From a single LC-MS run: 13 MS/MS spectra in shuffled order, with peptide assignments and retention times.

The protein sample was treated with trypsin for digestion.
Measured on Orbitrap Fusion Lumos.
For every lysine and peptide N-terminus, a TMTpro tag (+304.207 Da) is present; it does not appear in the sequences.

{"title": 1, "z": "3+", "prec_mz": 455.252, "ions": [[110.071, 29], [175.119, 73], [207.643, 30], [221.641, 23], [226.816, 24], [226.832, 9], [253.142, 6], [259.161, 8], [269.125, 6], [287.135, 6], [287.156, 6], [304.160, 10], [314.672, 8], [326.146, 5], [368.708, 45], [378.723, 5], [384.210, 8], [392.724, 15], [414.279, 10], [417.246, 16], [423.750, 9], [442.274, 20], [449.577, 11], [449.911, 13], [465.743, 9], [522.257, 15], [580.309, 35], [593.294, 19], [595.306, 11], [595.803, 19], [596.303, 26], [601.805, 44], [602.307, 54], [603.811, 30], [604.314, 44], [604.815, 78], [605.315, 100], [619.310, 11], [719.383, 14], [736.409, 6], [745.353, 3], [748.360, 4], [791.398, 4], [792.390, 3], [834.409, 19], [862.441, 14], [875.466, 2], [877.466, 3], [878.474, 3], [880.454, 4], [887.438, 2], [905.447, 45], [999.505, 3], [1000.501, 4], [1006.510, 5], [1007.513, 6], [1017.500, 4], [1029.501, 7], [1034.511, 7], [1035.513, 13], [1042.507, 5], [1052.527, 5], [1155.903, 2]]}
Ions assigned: 175.119 y1 +R, 304.160 y2 +E, 417.246 y3 +I, 580.309 y4 +Y, 736.409 y5 +R, 368.708 y5++, 442.274 b1 +H, 221.641 b1++, 314.672 b3++ +AD, 392.724 b4++ +R, 287.135 y2-NH3, 719.383 y5-NH3, 834.409 y6-NH3, 905.447 y7-NH3, 384.210 b4-NH3++, 465.743 b5-NH3++, 414.279 a1, 449.577 precursor-NH3+++, 110.071 imm(H), 449.911 precursor-NH3+++ 13C
Assignment: HADRYIER - very strong
Recorded at 27.6 min

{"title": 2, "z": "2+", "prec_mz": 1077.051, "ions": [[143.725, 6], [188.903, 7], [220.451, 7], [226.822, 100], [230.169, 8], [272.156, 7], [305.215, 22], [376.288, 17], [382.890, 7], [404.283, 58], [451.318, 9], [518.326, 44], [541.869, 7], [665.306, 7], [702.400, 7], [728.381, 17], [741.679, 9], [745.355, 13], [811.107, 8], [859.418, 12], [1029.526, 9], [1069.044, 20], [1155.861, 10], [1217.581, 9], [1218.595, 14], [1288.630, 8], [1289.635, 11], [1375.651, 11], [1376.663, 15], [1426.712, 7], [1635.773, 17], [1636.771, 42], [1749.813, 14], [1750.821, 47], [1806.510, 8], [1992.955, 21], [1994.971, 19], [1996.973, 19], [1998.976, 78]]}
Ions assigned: 728.381 y6, 859.418 y7 +M, 1029.526 y9 +GL, 1217.581 y11 +GM, 1288.630 y12 +A, 1375.651 y13 +S, 1635.773 y15 +PY, 1749.813 y16 +N, 404.283 b1 +V, 518.326 b2 +N, 376.288 a1, 305.215 tag ion, 1289.635 y12 13C, 1376.663 y13 13C
Assignment: VNPYSAGMGLMPGHVYR - very strong
Recorded at 69.9 min

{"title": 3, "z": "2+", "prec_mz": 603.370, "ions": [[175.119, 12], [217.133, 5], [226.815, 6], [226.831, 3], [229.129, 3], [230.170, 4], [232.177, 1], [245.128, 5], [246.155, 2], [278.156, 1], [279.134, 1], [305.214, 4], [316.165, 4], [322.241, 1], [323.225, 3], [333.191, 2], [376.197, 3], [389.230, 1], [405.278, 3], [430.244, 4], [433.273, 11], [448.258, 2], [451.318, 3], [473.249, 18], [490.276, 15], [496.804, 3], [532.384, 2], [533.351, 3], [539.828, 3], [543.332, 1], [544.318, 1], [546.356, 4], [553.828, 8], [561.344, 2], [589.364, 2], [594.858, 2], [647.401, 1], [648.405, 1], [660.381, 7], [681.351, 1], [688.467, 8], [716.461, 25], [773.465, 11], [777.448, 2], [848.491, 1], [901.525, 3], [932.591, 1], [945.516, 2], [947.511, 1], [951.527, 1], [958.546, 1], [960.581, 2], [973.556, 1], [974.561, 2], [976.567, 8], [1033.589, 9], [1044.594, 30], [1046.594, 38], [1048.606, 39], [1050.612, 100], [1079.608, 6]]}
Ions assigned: 175.119 y1 +R, 246.155 y2 +A, 490.276 y4 +PF, 660.381 y6 +GI, 773.465 y7 +L, 433.273 b1 +Q, 546.356 b2 +L, 716.461 b4 +GI, 960.581 b6 +PF, 229.129 y2-NH3, 376.197 y3-NH3, 473.249 y4-NH3, 405.278 a1, 688.467 a4, 932.591 a6, 594.858 precursor-NH3++, 316.165 internal PFA, 305.214 tag ion
Assignment: QLGIPFAR - very strong
Recorded at 70.5 min

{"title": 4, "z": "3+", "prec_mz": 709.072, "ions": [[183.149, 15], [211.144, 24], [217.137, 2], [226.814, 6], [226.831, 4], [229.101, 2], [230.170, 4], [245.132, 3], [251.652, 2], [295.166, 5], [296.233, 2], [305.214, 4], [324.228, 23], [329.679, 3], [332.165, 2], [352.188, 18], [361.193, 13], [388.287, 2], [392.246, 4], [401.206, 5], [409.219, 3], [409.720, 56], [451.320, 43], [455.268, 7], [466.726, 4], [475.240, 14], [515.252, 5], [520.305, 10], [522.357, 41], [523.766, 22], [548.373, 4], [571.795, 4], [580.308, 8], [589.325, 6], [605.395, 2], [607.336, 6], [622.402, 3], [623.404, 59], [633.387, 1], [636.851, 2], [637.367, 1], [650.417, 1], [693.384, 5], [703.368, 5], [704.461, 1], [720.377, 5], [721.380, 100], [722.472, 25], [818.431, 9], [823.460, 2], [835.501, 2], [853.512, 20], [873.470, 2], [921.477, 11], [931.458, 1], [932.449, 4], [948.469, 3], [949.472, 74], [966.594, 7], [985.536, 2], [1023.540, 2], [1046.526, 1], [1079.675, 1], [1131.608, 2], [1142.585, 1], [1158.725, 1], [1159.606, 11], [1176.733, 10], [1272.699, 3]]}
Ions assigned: 451.320 y1 +K, 522.357 y2 +A, 623.404 y3 +T, 722.472 y4 +V, 853.512 y5 +M, 966.594 y6 +I, 1079.675 y7 +I, 1176.733 y8 +P, 392.246 b1 +S, 520.305 b2 +Q, 607.336 b3 +S, 721.380 b4 +N, 818.431 b5 +P, 949.472 b6 +M, 1046.526 b7 +P, 1159.606 b8 +I, 1272.699 b9 +I, 605.395 y3-H2O, 704.461 y4-H2O, 835.501 y5-H2O, 1158.725 y8-H2O, 589.325 b3-H2O, 703.368 b4-H2O, 931.458 b6-H2O, 932.449 b6-NH3, 1142.585 b8-NH3, 693.384 a4, 921.477 a6, 1131.608 a8, 183.149 internal PI-CO, 211.144 internal PI, 217.137 internal IM-CO, 229.101 internal PM, 245.132 internal IM, 324.228 internal PII, 332.165 internal MVT, 455.268 internal MPII, 305.214 tag ion
Assignment: SQSNPMPIIMVTAK - very strong
Recorded at 80.1 min

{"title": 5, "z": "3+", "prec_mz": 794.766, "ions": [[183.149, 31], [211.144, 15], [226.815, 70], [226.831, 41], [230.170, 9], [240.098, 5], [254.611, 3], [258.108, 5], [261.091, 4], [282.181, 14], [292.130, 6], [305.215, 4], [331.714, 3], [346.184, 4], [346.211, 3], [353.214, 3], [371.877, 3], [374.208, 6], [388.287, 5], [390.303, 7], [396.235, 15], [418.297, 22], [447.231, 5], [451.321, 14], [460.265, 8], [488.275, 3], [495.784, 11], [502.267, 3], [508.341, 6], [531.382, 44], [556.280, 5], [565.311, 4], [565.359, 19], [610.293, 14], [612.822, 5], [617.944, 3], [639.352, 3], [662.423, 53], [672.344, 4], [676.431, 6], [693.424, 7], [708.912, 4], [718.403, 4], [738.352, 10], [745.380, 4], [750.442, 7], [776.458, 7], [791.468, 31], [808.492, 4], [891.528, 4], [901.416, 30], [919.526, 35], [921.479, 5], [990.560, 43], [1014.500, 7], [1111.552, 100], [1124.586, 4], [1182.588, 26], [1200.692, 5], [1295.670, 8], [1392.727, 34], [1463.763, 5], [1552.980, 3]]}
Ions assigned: 346.184 y3 +NGR, 447.231 y4 +T, 610.293 y5 +Y, 738.352 y6 +Q, 901.416 y7 +Y, 1014.500 y8 +I, 1111.552 y9 +P, 556.280 y9++, 1182.588 y10 +A, 1295.670 y11 +I, 1392.727 y12 +P, 1463.763 y13 +A, 418.297 b1 +I, 531.382 b2 +L, 662.423 b3 +M, 791.468 b4 +E, 919.526 b5 +Q, 990.560 b6 +A, 1200.692 b8 +PI, 390.303 a1, 891.528 a5, 183.149 internal PI-CO, 211.144 internal PI, 240.098 internal EQ-H2O, 258.108 internal EQ, 261.091 internal ME, 282.181 internal API, 292.130 internal YQ, 374.208 internal PIY, 502.267 internal PIYQ, 305.215 tag ion
Assignment: ILMEQAPIAPIYQYTNGR - very strong
Recorded at 85.0 min

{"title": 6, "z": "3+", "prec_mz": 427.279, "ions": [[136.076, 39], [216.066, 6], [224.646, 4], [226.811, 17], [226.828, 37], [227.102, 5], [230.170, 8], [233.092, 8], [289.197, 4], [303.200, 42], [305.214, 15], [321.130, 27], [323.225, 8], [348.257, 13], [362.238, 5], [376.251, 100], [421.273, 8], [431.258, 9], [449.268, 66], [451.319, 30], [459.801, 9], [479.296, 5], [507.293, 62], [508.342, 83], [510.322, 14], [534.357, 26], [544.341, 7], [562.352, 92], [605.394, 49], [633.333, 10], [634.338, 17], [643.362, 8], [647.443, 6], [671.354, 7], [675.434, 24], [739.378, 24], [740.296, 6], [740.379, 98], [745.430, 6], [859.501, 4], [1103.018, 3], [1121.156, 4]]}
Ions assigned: 451.319 y1 +K, 508.342 y2 +G, 605.394 y3 +P, 303.200 y3++, 459.801 y6++ +SLL, 362.238 b1 +G, 449.268 b2 +S, 562.352 b3 +L, 675.434 b4 +L, 431.258 b2-H2O, 544.341 b3-H2O, 534.357 a3, 647.443 a4, 421.273 precursor-H2O+++, 305.214 tag ion
Assignment: GSLLPGK - strong; GSILPGK - very weak
Recorded at 60.4 min

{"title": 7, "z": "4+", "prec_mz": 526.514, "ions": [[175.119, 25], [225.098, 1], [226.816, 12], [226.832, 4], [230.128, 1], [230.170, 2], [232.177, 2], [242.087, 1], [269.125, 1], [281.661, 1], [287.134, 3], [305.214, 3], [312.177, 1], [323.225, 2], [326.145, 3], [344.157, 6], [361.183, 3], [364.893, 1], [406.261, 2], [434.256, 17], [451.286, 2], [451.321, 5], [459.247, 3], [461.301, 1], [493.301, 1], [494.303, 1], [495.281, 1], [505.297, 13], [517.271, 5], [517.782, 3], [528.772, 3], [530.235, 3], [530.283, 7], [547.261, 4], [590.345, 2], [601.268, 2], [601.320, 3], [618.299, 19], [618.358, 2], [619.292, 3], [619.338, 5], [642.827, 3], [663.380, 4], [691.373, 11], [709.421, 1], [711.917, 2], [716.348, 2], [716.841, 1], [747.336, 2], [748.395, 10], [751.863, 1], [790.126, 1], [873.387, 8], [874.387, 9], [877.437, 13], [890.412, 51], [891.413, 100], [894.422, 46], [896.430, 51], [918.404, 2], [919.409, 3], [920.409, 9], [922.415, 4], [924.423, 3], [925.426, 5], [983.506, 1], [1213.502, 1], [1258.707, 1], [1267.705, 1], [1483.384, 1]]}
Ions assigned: 175.119 y1 +R, 312.177 y2 +H, 459.247 y3 +F, 230.128 y3++, 530.283 y4 +A, 601.320 y5 +A, 434.256 b1 +E, 619.338 b3 +QG, 528.772 b7++, 642.827 b9++ +VE, 716.348 b10++ +M(+15.99), 751.863 b11++ +A, 896.430 b14++ +AAF, 983.506 y9-CH4SO, 406.261 a1, 305.214 tag ion
Assignment: EQGVNSHVEM(+15.99)AAAFHR - very strong
Recorded at 40.4 min

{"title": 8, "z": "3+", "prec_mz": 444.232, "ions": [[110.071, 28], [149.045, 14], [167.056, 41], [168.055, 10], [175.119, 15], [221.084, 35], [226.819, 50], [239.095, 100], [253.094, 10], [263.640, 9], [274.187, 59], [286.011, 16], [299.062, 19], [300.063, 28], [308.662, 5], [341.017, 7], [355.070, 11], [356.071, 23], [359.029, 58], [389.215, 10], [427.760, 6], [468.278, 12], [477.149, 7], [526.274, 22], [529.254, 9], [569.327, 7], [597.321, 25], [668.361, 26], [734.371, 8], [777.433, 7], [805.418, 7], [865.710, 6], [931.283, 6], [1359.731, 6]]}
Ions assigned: 175.119 y1 +R, 274.187 y2 +V, 389.215 y3 +D, 526.274 y4 +H, 263.640 y4++, 734.371 y6 +AH, 468.278 b1 +Y, 597.321 b2 +E, 668.361 b3 +A, 805.418 b4 +H, 529.254 b6++ +HD, 569.327 a2, 110.071 imm(H)
Assignment: YEAHHDVR - very strong
Recorded at 22.3 min

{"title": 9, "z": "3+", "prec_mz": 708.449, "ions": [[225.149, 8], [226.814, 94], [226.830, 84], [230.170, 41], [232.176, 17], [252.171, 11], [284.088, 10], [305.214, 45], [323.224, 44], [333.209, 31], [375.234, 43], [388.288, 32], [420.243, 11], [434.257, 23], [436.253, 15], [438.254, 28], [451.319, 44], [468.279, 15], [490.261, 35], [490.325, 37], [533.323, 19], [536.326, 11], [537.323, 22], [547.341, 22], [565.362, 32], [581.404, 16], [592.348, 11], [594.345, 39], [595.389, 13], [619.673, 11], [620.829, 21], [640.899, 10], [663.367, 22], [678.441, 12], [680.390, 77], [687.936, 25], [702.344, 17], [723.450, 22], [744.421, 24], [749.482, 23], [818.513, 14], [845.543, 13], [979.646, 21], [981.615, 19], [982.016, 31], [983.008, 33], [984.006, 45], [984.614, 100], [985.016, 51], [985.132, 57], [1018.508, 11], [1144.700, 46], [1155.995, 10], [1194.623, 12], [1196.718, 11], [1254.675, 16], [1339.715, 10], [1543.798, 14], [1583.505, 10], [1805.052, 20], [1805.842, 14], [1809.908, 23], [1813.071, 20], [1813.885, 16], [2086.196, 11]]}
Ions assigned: 451.319 y1 +K, 565.362 y2 +N, 678.441 y3 +L, 749.482 y4 +A, 1144.700 y8, 845.543 y10++ +LK, 434.257 b1 +E, 547.341 b2 +L, 979.646 b3 +K, 490.325 b3++, 595.389 b5++ +PL, 687.936 b7++ +GQ, 723.450 b8++ +A, 305.214 tag ion
Assignment: ELKPLGQALNK - very strong
Recorded at 66.3 min

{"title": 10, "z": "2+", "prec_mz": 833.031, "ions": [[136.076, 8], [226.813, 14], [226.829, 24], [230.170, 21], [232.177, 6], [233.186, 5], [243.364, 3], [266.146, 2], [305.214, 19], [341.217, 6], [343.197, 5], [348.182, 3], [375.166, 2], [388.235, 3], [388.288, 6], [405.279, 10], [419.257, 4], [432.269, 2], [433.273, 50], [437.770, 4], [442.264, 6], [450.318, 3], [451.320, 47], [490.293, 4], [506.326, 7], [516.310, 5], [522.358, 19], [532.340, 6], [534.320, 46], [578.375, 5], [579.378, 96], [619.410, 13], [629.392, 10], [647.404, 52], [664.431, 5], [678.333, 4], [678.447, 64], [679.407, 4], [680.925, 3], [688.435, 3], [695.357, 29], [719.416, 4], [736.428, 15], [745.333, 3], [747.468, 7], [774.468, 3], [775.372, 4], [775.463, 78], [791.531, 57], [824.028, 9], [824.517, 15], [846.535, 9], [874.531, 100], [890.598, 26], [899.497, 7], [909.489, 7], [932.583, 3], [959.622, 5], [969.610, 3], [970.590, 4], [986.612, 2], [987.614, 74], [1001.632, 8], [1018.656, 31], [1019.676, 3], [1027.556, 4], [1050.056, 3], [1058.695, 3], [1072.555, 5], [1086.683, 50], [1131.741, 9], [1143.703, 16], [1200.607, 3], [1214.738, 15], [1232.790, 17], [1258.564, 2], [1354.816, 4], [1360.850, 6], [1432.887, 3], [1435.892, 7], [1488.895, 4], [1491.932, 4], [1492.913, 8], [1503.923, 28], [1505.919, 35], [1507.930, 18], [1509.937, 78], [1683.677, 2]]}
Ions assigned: 451.320 y1 +K, 522.358 y2 +A, 579.378 y3 +G, 678.447 y4 +V, 791.531 y5 +I, 890.598 y6 +V, 1018.656 y7 +Q, 1131.741 y8 +I, 1232.790 y9 +T, 433.273 b1 +Q, 534.320 b2 +T, 647.404 b3 +I, 775.463 b4 +Q, 874.531 b5 +V, 987.614 b6 +I, 1086.683 b7 +V, 1143.703 b8 +G, 1214.738 b9 +A, 1001.632 y7-NH3, 516.310 b2-H2O, 629.392 b3-H2O, 969.610 b6-H2O, 970.590 b6-NH3, 405.279 a1, 506.326 a2, 619.410 a3, 747.468 a4, 846.535 a5, 959.622 a6, 1058.695 a7, 824.028 precursor-H2O++, 824.517 precursor-NH3++, 341.217 internal IQV, 343.197 internal TIQ, 442.264 internal TIQV, 305.214 tag ion
Assignment: QTIQVIVGAK - very strong
Recorded at 68.3 min

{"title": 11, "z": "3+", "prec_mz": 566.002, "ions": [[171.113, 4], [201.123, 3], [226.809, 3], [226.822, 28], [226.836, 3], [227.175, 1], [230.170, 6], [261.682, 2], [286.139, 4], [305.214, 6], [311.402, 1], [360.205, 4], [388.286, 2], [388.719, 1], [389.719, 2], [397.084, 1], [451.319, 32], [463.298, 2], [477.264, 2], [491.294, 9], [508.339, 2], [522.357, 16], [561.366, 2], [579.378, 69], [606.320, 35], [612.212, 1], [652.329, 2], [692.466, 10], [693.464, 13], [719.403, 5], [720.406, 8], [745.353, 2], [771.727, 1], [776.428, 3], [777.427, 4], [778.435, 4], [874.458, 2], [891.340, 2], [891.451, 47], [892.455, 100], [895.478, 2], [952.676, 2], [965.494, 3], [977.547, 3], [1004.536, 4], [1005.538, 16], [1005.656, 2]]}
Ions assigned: 451.319 y1 +K, 522.357 y2 +A, 261.682 y2++, 579.378 y3 +G, 692.466 y4 +L, 491.294 b1 +W, 606.320 b2 +D, 719.403 b3 +L, 776.428 b4 +G, 891.451 b5 +D, 1004.536 b6 +I, 561.366 y3-H2O, 463.298 a1, 171.113 internal LG, 227.175 internal IL, 286.139 internal DLG, 305.214 tag ion
Assignment: WDLGDILGAK - very strong
Recorded at 88.3 min

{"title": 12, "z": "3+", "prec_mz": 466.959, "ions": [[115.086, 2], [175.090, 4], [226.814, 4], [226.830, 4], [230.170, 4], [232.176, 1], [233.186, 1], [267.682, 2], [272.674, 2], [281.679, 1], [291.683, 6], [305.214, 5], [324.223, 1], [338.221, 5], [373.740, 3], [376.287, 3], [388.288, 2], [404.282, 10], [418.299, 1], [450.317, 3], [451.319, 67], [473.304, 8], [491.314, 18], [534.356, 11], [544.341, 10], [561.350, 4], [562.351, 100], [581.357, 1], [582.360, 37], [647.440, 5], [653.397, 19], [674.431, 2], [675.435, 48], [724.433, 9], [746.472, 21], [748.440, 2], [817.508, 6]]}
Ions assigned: 451.319 y1 +K, 582.360 y2 +M, 291.683 y2++, 653.397 y3 +A, 724.433 y4 +A, 404.282 b1 +V, 491.314 b2 +S, 562.351 b3 +A, 675.435 b4 +I, 746.472 b5 +A, 817.508 b6 +A, 473.304 b2-H2O, 544.341 b3-H2O, 376.287 a1, 534.356 a3, 647.440 a4, 305.214 tag ion
Assignment: VSAIAAMK - very strong
Recorded at 66.6 min

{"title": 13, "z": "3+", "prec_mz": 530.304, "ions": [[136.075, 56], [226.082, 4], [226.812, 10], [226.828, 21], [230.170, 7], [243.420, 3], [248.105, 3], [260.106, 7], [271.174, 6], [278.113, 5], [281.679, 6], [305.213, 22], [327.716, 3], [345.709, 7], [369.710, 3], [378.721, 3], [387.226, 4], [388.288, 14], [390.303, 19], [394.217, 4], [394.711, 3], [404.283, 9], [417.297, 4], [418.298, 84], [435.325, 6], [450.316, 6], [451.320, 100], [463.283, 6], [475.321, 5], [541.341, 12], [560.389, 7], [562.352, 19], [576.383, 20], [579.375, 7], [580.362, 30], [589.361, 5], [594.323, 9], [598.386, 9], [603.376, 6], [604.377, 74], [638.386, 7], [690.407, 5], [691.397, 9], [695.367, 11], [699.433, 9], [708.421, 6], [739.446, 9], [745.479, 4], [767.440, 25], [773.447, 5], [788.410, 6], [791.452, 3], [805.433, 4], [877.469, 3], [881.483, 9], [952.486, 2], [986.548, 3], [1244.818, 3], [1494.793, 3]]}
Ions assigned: 451.320 y1 +K, 580.362 y2 +E, 708.421 y3 +Q, 418.298 b1 +L, 604.377 b2 +W, 767.440 b3 +Y, 881.483 b4 +N, 562.352 y2-H2O, 281.679 y2-H2O++, 690.407 y3-H2O, 691.397 y3-NH3, 345.709 y3-H2O++, 805.433 y4-NH3, 390.303 a1, 576.383 a2, 739.446 a3, 278.113 internal YN, 136.075 imm(Y), 305.213 tag ion
Assignment: LWYNQEK - very strong
Recorded at 65.1 min